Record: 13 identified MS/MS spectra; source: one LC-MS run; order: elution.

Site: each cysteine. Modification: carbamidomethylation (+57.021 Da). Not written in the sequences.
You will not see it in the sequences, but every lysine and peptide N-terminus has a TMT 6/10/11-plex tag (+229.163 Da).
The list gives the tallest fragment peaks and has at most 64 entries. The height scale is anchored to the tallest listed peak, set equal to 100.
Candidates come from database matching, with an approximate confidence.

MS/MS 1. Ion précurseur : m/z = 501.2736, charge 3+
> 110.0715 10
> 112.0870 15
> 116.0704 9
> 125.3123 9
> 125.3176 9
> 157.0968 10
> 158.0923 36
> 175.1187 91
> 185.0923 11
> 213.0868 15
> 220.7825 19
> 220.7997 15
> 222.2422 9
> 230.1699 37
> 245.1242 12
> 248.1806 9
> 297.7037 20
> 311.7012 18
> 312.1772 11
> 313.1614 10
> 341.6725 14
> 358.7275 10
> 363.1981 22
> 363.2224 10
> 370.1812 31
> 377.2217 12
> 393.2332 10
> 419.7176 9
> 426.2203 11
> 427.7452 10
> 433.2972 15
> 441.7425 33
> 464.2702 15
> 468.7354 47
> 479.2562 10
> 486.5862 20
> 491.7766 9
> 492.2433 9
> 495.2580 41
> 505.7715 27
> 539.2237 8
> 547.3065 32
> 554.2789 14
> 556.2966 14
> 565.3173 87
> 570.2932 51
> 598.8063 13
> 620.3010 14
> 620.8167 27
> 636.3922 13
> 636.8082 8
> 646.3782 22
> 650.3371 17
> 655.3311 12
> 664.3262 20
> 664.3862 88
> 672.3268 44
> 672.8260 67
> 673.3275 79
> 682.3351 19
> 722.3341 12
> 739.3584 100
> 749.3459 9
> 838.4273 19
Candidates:
1) YATVVGGAQNHR, high, 99%
Modified residues: only the fixed ones; Bonds covered: 11 of 11; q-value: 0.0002; Protein match: nicotinate-nucleotide diphosphorylase (carboxylating) (nadC, A0ABX6ND01); Order not shown by the fragments: none
Fragment annotation: 110.0715 is imm(H), 112.0870 is imm(R-NH3), 157.0968 is internal VG, 158.0923 is y1-NH3, 175.1187 is y1, 230.1699 is whole tag, 312.1772 is y2, 313.1614 is y5²⁺, 341.6725 is y6²⁺, 370.1812 is y7²⁺, 393.2332 is b1, 419.7176 is y8²⁺, 426.2203 is y3, 464.2702 is b2, 547.3065 is b3-H2O, 554.2789 is y4, 565.3173 is b3, 636.3922 is a4, 646.3782 is b4-H2O, 664.3862 is b4, 682.3351 is y6, 722.3341 is y7-NH3, 739.3584 is y7, 838.4273 is y8

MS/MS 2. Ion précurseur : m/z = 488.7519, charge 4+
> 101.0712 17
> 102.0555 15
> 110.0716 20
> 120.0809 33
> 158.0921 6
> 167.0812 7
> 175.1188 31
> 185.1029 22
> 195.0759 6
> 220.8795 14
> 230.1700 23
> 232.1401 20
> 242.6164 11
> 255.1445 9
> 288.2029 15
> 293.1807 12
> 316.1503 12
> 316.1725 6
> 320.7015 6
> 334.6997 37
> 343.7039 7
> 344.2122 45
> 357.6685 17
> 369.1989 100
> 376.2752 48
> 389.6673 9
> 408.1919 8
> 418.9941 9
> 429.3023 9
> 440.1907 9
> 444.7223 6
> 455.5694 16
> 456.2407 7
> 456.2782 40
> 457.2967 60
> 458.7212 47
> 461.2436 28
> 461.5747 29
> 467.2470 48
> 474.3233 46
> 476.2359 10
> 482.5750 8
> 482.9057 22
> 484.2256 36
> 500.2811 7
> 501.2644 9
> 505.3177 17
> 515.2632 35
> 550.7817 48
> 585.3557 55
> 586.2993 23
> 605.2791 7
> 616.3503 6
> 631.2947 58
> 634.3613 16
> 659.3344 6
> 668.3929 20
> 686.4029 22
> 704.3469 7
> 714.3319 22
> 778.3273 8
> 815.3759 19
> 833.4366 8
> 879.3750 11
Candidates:
1) EYHEQLAAM(+15.99)EEK, high, 99%
Modified residues: oxidation on M9; Bonds covered: 8 of 11; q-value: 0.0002; Order not shown by the fragments: E1-H3, E4-Q5
Fragment annotation: 101.0712 is imm(Q), 102.0555 is imm(E), 110.0716 is imm(H), 230.1700 is whole tag, 376.2752 is y1, 458.7212 is b5²⁺, 505.3177 is y2, 515.2632 is b6²⁺, 550.7817 is b7²⁺, 586.2993 is b8²⁺, 616.3503 is y3-H2O, 634.3613 is y3, 659.3344 is b3
Another precursor seems to contribute: NLQTM(+15.99)FDHGR (3+, m/z 488.58): 175.1188 is y1, 232.1401 is y2, 369.1989 is y3, 457.2967 is b2, 484.2256 is y4, 585.3557 is b3, 631.2947 is y5, 686.4029 is b4, 778.3273 is y6, 833.4366 is b5, 879.3750 is y7

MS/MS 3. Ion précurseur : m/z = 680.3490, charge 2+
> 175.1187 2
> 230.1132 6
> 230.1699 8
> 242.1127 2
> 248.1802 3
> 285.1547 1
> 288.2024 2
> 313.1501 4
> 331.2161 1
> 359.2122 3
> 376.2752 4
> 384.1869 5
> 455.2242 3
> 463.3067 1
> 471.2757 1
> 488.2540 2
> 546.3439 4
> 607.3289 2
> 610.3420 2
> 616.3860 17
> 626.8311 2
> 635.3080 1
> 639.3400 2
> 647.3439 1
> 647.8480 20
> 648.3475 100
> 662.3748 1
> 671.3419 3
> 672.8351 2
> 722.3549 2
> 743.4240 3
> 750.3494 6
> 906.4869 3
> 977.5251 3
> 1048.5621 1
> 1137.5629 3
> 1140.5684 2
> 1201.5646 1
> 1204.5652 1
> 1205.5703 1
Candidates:
1) EEFDM(+15.99)SK, fairly high, 90%
Modified residues: oxidation on M5; Bonds covered: 5 of 6; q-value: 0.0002; Protein match: Uncharacterized protein (DQK91_04530, A0A6P1ZNF8); Order not shown by the fragments: F3-D4
Fragment annotation: 230.1699 is whole tag, 331.2161 is a1, 359.2122 is b1, 376.2752 is y1, 463.3067 is y2, 488.2540 is b2, 546.3439 is y3-CH4SO, 607.3289 is a3, 610.3420 is y3, 648.3475 is precursor-CH4SO²⁺, 671.3419 is precursor-H2O²⁺, 722.3549 is a4, 750.3494 is b4

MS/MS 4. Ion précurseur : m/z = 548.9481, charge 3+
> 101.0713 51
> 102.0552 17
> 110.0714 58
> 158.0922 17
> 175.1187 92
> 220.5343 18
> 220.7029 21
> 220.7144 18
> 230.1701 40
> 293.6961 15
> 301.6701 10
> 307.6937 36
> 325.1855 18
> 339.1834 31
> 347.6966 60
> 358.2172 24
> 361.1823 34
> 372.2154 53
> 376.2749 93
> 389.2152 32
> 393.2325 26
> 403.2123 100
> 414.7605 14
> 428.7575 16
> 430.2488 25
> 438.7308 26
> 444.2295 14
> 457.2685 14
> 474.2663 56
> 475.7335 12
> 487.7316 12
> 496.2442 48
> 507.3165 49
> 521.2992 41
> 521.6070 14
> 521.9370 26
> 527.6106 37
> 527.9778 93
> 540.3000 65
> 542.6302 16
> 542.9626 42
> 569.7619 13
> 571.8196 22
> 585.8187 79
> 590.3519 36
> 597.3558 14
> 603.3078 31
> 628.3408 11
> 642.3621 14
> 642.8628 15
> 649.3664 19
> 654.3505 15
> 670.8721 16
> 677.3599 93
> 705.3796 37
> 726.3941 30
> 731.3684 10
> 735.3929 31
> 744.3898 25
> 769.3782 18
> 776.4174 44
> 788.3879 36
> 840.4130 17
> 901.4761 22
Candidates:
1) YFHQADM(+15.99)MK, high, 98%
Modified residues: oxidation on M7; Bonds covered: 8 of 8; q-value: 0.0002; Protein match: Small ribosomal subunit protein uS4 (rpsD, A0A6P1ZCP6); Order not shown by the fragments: none
Fragment annotation: 101.0713 is imm(Q), 110.0714 is imm(H), 230.1701 is whole tag, 339.1834 is b3²⁺, 376.2749 is y1, 393.2325 is b1, 403.2123 is b4²⁺, 438.7308 is b5²⁺, 475.7335 is y6-H2O²⁺, 487.7316 is b6-NH3²⁺, 496.2442 is b6²⁺, 507.3165 is y2, 527.6106 is precursor-CH4SO³⁺, 540.3000 is b2, 569.7619 is b7²⁺, 590.3519 is y3-CH4SO, 649.3664 is a3, 654.3505 is y3, 677.3599 is b3, 705.3796 is y4-CH4SO, 769.3782 is y4, 776.4174 is y5-CH4SO, 788.3879 is b4-NH3, 840.4130 is y5

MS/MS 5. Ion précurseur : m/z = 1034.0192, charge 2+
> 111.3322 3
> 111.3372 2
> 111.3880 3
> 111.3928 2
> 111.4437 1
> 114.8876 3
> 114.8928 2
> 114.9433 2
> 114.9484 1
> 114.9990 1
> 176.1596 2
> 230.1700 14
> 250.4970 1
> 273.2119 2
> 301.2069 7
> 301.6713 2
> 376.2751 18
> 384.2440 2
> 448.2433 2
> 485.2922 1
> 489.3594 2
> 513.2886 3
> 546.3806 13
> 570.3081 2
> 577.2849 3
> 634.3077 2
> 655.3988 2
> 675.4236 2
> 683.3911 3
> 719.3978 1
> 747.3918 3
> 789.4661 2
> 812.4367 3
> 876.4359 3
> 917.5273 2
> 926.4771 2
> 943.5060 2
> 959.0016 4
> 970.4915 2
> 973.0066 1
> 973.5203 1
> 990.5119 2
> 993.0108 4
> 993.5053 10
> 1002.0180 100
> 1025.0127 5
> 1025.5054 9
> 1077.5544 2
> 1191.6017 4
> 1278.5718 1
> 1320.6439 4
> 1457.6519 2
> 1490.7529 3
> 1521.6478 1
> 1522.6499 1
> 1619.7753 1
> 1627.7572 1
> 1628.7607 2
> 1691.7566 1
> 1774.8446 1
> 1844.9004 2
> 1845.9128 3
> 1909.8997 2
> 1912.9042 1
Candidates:
1) AM(+15.99)EGIENCQNEGLK, high, 99%
Modified residues: oxidation on M2; Bonds covered: 13 of 13; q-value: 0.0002; Protein match: Pre-heme d1 synthase (ahbC, A0A6P1ZKS9); Order not shown by the fragments: none
Fragment annotation: 230.1700 is whole tag, 273.2119 is a1, 301.2069 is b1, 376.2751 is y1, 384.2440 is b2-CH4SO, 448.2433 is b2, 489.3594 is y2, 513.2886 is b3-CH4SO, 546.3806 is y3, 570.3081 is b4-CH4SO, 577.2849 is b3, 634.3077 is b4, 675.4236 is y4, 683.3911 is b5-CH4SO, 719.3978 is a5, 747.3918 is b5, 789.4661 is y5, 812.4367 is b6-CH4SO, 876.4359 is b6, 917.5273 is y6, 926.4771 is b7-CH4SO, 1002.0180 is precursor-CH4SO²⁺, 1025.0127 is precursor-H2O²⁺, 1025.5054 is precursor-NH3²⁺, 1077.5544 is y7, 1191.6017 is y8, 1278.5718 is b9, 1320.6439 is y9, 1457.6519 is b11-CH4SO, 1490.7529 is y11, 1521.6478 is b11, 1522.6499 is b11 M+1, 1619.7753 is y12, 1627.7572 is b13-CH4SO, 1628.7607 is b13-CH4SO M+1, 1691.7566 is b13

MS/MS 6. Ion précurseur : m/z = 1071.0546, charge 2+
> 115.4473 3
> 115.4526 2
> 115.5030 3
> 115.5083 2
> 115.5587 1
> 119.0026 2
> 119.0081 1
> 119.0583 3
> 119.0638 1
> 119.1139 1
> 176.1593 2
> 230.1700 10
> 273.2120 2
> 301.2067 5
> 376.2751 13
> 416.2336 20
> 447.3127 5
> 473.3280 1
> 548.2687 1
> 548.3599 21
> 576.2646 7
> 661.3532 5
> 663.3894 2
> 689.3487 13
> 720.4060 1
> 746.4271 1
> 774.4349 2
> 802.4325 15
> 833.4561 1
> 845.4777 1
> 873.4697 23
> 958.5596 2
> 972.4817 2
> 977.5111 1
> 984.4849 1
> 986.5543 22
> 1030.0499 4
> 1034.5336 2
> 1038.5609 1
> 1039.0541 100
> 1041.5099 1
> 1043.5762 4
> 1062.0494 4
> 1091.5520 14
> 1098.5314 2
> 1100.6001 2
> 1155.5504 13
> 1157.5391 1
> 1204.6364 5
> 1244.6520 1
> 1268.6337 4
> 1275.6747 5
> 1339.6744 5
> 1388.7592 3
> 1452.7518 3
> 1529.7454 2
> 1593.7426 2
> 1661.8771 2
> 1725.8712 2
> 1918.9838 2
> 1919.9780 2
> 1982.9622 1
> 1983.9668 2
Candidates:
1) ADCILAIGGGSSM(+15.99)DTAK, high, 99%
Modified residues: oxidation on M13; Bonds covered: 15 of 16; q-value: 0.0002; Protein match: Alcohol dehydrogenase (DQK91_04400, A0A6P1ZLB7); Order not shown by the fragments: S12-M13
Fragment annotation: 230.1700 is whole tag, 273.2120 is a1, 301.2067 is b1, 376.2751 is y1, 416.2336 is b2, 447.3127 is y2, 548.2687 is a3, 548.3599 is y3, 576.2646 is b3, 661.3532 is a4, 663.3894 is y4, 689.3487 is b4, 746.4271 is y5-CH4SO, 774.4349 is a5, 802.4325 is b5, 833.4561 is y6-CH4SO, 845.4777 is a6, 873.4697 is b6, 958.5596 is a7, 977.5111 is y8-CH4SO, 984.4849 is y7, 986.5543 is b7, 1034.5336 is y9-CH4SO, 1039.0541 is precursor-CH4SO²⁺, 1041.5099 is y8, 1043.5762 is b8, 1062.0494 is precursor-H2O²⁺, 1091.5520 is y10-CH4SO, 1098.5314 is y9, 1100.6001 is b9, 1155.5504 is y10, 1204.6364 is y11-CH4SO, 1244.6520 is b11, 1268.6337 is y11, 1275.6747 is y12-CH4SO, 1339.6744 is y12, 1388.7592 is y13-CH4SO, 1452.7518 is y13, 1529.7454 is b14-CH4SO, 1593.7426 is b14, 1661.8771 is y15-CH4SO, 1725.8712 is y15

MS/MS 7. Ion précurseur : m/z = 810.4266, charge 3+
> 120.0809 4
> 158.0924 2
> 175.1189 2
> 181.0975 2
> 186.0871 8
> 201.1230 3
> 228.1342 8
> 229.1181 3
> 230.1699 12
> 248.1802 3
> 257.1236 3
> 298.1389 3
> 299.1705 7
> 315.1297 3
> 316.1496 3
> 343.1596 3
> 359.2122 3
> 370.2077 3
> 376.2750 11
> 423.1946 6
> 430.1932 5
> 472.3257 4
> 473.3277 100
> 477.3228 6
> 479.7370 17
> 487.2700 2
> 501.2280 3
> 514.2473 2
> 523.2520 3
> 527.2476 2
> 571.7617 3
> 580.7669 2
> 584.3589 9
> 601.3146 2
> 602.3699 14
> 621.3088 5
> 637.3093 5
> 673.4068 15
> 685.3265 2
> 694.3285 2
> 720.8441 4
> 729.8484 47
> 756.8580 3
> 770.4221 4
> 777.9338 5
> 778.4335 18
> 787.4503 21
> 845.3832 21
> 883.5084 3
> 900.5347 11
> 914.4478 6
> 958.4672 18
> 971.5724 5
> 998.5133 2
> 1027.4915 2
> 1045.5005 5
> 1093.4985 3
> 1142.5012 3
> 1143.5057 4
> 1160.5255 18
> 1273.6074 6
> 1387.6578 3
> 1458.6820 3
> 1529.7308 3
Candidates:
1) EQNEDISDLNAALNAEPK, high, 99%
Modified residues: only the fixed ones; Bonds covered: 16 of 17; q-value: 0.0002; Order not shown by the fragments: E4-D5
Fragment annotation: 158.0924 is internal NA-CO, 186.0871 is internal NA, 201.1230 is internal IS, 228.1342 is internal LN, 229.1181 is internal DI, 230.1699 is whole tag, 257.1236 is internal NAA, 298.1389 is internal AEP, 299.1705 is internal LNA, 315.1297 is internal NAE, 316.1496 is internal DIS, 343.1596 is internal DLN, 359.2122 is b1, 370.2077 is internal LNAA, 376.2750 is y1, 430.1932 is internal SDLN, 473.3277 is y2, 487.2700 is b2, 584.3589 is y3-H2O, 601.3146 is b3, 602.3699 is y3, 673.4068 is y4, 770.4221 is y5-NH3, 787.4503 is y5, 845.3832 is b5, 883.5084 is y6-NH3, 900.5347 is y6, 958.4672 is b6, 971.5724 is y7, 1027.4915 is b7-H2O, 1045.5005 is b7, 1143.5057 is b8-NH3, 1160.5255 is b8, 1273.6074 is b9, 1387.6578 is b10, 1458.6820 is b11, 1529.7308 is b12

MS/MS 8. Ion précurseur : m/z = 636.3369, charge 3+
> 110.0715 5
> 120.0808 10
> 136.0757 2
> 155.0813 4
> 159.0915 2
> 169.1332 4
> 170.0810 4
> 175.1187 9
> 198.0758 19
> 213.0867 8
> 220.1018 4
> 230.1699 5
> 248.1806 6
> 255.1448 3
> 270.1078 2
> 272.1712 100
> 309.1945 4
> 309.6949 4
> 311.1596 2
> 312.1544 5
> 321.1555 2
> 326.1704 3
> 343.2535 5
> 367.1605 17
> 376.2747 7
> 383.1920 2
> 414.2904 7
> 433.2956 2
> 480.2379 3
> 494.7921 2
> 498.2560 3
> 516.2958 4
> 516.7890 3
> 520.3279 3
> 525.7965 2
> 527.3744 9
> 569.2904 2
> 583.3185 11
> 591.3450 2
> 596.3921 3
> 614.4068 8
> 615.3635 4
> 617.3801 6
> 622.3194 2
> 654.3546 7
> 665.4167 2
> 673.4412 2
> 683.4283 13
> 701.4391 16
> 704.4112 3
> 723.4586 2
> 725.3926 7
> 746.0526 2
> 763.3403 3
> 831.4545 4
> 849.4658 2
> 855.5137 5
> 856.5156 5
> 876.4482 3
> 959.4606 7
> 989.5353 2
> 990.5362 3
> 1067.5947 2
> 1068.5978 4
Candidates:
1) TGQVFSVPVGDEVMGR, fairly high, 90%
Modified residues: only the fixed ones; Bonds covered: 6 of 15; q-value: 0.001; Protein match: ATP synthase subunit alpha (atpA, A0A6P1ZNI9); Order not shown by the fragments: T1-Q3, F5-S6, P8-V9, G10-G15
Fragment annotation: 120.0808 is imm(F), 175.1187 is y1, 230.1699 is whole tag, 480.2379 is y9²⁺, 516.2958 is b3, 615.3635 is b4, 763.3403 is y7, 831.4545 is b6-H2O, 849.4658 is b6, 959.4606 is y9
Another precursor seems to contribute: IAISSPGPDLAAPVDPR (3+, m/z 635.69): 272.1712 is y2, 414.2904 is b2, 527.3744 is b3, 583.3185 is y5, 614.4068 is b4, 654.3546 is y6, 701.4391 is b5, 725.3926 is y7, 855.5137 is b7, 1067.5947 is b9

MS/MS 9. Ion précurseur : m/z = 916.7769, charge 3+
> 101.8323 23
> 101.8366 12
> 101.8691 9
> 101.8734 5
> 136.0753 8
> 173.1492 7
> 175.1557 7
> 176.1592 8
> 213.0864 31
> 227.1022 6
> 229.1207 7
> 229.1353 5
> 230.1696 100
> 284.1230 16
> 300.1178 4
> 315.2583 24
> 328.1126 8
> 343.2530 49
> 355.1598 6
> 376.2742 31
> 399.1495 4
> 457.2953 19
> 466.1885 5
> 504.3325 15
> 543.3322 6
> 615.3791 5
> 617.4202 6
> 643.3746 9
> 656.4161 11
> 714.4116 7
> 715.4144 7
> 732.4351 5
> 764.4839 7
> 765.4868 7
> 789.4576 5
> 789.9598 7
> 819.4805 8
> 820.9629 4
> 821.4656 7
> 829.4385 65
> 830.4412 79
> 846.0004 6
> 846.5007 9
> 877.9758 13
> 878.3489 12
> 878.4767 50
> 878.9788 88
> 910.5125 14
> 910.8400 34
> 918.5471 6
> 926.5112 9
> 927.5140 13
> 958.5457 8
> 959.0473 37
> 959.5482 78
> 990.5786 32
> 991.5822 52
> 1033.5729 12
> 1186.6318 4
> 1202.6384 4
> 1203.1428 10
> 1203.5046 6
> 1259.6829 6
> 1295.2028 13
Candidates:
1) EAILYVDPDAAASPDIPEADMCR, fairly high, 90%
Modified residues: only the fixed ones; Bonds covered: 8 of 22; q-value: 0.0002; Protein match: Glutamine-dependent NAD(+) synthetase (nadE, A0A6P1ZIT3); Order not shown by the fragments: E1-I3, P8-S13, P14-I16, P17-D20, M21-R23
Fragment annotation: 136.0753 is imm(Y), 230.1696 is whole tag, 466.1885 is y3, 543.3322 is b3, 656.4161 is b4, 819.4805 is b5, 878.3489 is y7, 918.5471 is b6, 1033.5729 is b7, 1203.5046 is y10
Another precursor seems to contribute: INWADPEINKDPEFLQK (3+, m/z 915.51): 376.2742 is y1, 457.2953 is b2, 504.3325 is y2, 617.4202 is y3, 643.3746 is b3, 714.4116 is b4, 764.4839 is y4, 829.4385 is b5, 990.5786 is y6

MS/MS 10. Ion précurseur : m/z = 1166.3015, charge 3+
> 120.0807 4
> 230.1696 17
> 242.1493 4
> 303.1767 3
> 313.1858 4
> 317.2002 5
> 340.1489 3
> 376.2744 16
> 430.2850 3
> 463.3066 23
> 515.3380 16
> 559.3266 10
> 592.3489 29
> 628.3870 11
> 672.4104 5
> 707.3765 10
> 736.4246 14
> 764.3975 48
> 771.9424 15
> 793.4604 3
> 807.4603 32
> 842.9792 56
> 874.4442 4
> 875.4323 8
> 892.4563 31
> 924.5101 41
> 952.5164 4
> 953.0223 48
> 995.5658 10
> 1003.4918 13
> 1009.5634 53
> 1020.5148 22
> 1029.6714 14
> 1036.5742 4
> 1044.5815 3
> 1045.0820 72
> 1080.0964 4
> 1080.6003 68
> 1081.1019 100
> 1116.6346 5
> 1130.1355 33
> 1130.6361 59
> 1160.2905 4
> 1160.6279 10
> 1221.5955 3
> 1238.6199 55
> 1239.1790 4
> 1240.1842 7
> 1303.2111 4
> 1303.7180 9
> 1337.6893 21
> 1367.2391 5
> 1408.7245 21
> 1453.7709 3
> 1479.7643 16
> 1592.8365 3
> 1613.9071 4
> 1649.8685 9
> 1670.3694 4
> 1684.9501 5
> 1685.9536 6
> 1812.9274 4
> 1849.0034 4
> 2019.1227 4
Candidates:
1) SLELKPESEAAAYGLAAVAFQQGDESK, high, 99%
Modified residues: only the fixed ones; Bonds covered: 23 of 26; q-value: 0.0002; Protein match: PEP-CTERM system TPR-repeat protein PrsT (prsT, A0A6P1ZFK3); Order not shown by the fragments: P6-E7, S8-E9, A19-F20
Fragment annotation: 120.0807 is imm(F), 230.1696 is whole tag, 242.1493 is internal GLA, 313.1858 is internal GLAA, 317.2002 is b1, 376.2744 is y1, 430.2850 is b2, 463.3066 is y2, 515.3380 is b5²⁺, 559.3266 is b3, 592.3489 is y3, 628.3870 is b7²⁺, 672.4104 is b4, 707.3765 is y4, 736.4246 is b9²⁺, 764.3975 is y5, 771.9424 is b10²⁺, 807.4603 is b11²⁺, 842.9792 is b12²⁺, 874.4442 is y6-H2O, 875.4323 is y6-NH3, 892.4563 is y6, 924.5101 is b13²⁺, 953.0223 is b14²⁺, 1003.4918 is y7-NH3, 1009.5634 is b15²⁺, 1020.5148 is y7, 1029.6714 is b5, 1036.5742 is b16-NH3²⁺, 1045.0820 is b16²⁺, 1080.6003 is b17²⁺, 1081.1019 is b17²⁺ M+1, 1130.1355 is b18²⁺, 1130.6361 is b18²⁺ M+1, 1160.2905 is precursor-H2O³⁺, 1160.6279 is precursor-NH3³⁺, 1221.5955 is y9-NH3, 1238.6199 is y9, 1239.1790 is b20²⁺, 1303.2111 is b21²⁺, 1303.7180 is b21²⁺ M+1, 1337.6893 is y10, 1367.2391 is b22²⁺, 1408.7245 is y11, 1479.7643 is y12, 1592.8365 is y13, 1613.9071 is b11, 1649.8685 is y14, 1684.9501 is b12, 1685.9536 is b12 M+1, 1812.9274 is y15

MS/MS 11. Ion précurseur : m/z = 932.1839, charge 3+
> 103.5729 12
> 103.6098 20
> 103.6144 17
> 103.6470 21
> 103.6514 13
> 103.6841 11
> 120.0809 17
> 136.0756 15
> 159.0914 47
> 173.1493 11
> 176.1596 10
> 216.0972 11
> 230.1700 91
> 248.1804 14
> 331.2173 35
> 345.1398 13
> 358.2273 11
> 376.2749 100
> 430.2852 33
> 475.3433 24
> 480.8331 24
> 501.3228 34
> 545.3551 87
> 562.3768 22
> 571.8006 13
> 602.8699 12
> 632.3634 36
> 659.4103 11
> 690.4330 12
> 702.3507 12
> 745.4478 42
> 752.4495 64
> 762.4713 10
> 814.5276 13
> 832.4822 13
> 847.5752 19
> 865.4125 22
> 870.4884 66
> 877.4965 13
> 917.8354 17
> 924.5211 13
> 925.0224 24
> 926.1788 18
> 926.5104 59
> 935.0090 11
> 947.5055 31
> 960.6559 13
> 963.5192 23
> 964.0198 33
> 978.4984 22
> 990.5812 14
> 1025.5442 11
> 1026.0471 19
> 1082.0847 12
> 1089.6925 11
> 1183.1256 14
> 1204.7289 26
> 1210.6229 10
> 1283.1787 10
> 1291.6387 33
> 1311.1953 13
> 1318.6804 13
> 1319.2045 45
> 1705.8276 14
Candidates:
1) TVAMLSDQTDWLDELNKK, high, 99%
Modified residues: only the fixed ones; Bonds covered: 14 of 17; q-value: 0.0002; Order not shown by the fragments: Q8-D10, N16-K17
Fragment annotation: 159.0914 is imm(W), 230.1700 is whole tag, 331.2173 is b1, 345.1398 is internal DQT, 376.2749 is y1, 430.2852 is b2, 480.8331 is y4²⁺, 501.3228 is b3, 545.3551 is y5²⁺, 602.8699 is y6²⁺, 632.3634 is b4, 659.4103 is y7²⁺, 745.4478 is b5, 752.4495 is y8²⁺, 832.4822 is b6, 847.5752 is y3, 924.5211 is y11²⁺, 925.0224 is y11²⁺ M+1, 926.1788 is precursor-H2O³⁺, 926.5104 is precursor-NH3³⁺, 947.5055 is b7, 960.6559 is y4, 1025.5442 is y13²⁺, 1026.0471 is y13²⁺ M+1, 1082.0847 is y14²⁺, 1089.6925 is y5, 1183.1256 is y16²⁺, 1204.7289 is y6, 1291.6387 is b10, 1705.8276 is b13

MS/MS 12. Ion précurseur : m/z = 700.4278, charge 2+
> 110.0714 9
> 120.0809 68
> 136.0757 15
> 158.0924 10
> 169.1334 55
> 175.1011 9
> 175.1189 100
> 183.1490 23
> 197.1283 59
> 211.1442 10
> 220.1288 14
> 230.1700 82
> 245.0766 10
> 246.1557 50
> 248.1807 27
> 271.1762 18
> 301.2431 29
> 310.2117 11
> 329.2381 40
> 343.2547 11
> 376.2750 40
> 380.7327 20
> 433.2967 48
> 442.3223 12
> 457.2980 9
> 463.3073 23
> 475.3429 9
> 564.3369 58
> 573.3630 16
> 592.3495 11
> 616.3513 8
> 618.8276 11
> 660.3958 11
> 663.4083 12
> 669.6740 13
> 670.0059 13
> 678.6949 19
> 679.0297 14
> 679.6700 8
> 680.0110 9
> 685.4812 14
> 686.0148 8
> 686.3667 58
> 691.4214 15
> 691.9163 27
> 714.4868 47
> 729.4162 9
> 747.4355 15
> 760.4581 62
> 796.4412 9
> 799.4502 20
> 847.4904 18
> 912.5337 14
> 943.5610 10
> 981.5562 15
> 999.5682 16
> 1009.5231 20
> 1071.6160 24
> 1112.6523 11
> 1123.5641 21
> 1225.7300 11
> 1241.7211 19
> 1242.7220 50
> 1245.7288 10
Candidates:
1) VQNDILSLLR, high, 99%
Modified residues: only the fixed ones; Bonds covered: 8 of 9; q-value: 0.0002; Order not shown by the fragments: N3-D4
Fragment annotation: 158.0924 is y1-NH3, 175.1189 is y1, 230.1700 is whole tag, 271.1762 is y2-NH3, 301.2431 is a1, 329.2381 is b1, 457.2980 is b2, 686.3667 is b4, 691.4214 is precursor-H2O²⁺, 691.9163 is precursor-NH3²⁺, 714.4868 is y6, 799.4502 is b5, 912.5337 is b6, 943.5610 is y8, 981.5562 is b7-H2O, 999.5682 is b7, 1071.6160 is y9, 1112.6523 is b8, 1225.7300 is b9

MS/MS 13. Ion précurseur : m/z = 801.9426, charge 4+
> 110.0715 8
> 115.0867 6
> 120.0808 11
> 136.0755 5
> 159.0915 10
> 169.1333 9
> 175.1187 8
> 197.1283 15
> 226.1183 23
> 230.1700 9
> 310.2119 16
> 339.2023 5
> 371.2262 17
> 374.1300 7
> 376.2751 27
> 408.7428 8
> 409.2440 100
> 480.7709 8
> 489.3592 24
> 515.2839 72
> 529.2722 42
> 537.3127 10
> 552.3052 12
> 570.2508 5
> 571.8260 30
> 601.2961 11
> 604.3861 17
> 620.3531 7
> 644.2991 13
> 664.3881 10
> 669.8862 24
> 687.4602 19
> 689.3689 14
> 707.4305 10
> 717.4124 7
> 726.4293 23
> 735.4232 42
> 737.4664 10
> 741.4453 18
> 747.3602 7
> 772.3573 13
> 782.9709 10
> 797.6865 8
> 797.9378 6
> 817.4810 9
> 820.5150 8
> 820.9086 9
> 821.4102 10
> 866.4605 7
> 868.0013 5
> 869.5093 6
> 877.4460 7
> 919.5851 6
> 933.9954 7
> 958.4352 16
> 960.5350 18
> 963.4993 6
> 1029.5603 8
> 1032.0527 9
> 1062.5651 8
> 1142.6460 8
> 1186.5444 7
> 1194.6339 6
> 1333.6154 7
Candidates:
1) DKDPDIPVILSTAYDSFQHDLK, high, 99%
Modified residues: only the fixed ones; Bonds covered: 13 of 21; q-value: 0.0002; Protein match: Response regulator (DQK91_20155, A0A6P1ZEZ2); Order not shown by the fragments: D1-D3, P4-D5, S11-D15, S16-F17
Fragment annotation: 110.0715 is imm(H), 120.0808 is imm(F), 136.0755 is imm(Y), 169.1333 is internal PV-CO, 197.1283 is internal PV, 230.1700 is whole tag, 310.2119 is internal IPV, 371.2262 is y4²⁺, 376.2751 is y1, 409.2440 is b3²⁺, 489.3592 is y2, 515.2839 is b5²⁺, 552.3052 is y7²⁺, 571.8260 is b6²⁺, 604.3861 is y3, 620.3531 is b7²⁺, 669.8862 is b8²⁺, 726.4293 is b9²⁺, 741.4453 is y4, 782.9709 is b10²⁺, 797.6865 is precursor-NH3⁴⁺, 797.9378 is precursor-NH3⁴⁺ M+1, 817.4810 is b3, 820.9086 is y12²⁺, 821.4102 is y12²⁺ M+1, 868.0013 is b12-H2O²⁺, 869.5093 is y5, 877.4460 is y13²⁺, 933.9954 is y14²⁺, 1029.5603 is b5, 1032.0527 is y16²⁺, 1142.6460 is b6, 1194.6339 is y19²⁺
Another precursor seems to contribute: YVATAPQIFDLWQDPQER (3+, m/z 802.75): 175.1187 is y1, 529.2722 is y4, 644.2991 is y5, 664.3881 is b4, 735.4232 is b5, 772.3573 is y6, 958.4352 is y7, 960.5350 is b7, 1186.5444 is y9, 1333.6154 is y10

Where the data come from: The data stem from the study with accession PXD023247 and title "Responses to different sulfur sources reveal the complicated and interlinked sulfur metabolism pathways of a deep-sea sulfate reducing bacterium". The sample material stems from Oceanidesulfovibrio marinus. Recorded for this sample: run type: fraction series; strain: CS1; material: cells. Digestion: trypsin. Instrument = Q Exactive Plus; fragmentation = HCD.